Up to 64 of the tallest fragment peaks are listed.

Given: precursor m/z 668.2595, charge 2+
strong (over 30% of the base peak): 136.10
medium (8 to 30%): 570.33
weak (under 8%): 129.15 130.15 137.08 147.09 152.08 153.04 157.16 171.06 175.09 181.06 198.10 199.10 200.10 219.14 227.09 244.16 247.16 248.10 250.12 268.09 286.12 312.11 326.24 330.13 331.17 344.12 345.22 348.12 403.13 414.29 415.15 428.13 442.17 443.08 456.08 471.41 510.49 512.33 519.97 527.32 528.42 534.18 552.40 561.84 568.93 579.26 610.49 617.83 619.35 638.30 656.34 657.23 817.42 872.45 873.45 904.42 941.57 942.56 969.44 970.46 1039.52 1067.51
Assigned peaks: 199.10 [b2], 527.32 [y5-H3PO4], 345.22 [y3], 171.06 [a2], 129.15 [y1-H2O], 414.29 [y4-H3PO4], 147.09 [y1], 872.45 [y8-H3PO4], 1039.52 [y9-H3PO4], 268.09 [b3-H3PO4], 442.17 [y7^2], 656.34 [y6-H3PO4], 528.42 [y5-H3PO4+i], 248.10 [y2], 873.45 [y8-H3PO4+i]
Shortlist:
1. TPS[+79.9663]SEEIS[+79.9663]PTK (80%)
2. TPSS[+79.9663]EEIS[+79.9663]PTK (10%)
3. T[+79.9663]PSSEEIS[+79.9663]PTK (5%)
Species: Mus musculus

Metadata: The sample was obtained from Mus musculus. MS instrument: Orbitrap Fusion Lumos. Fragment m/z values are accurate only to about 0.5.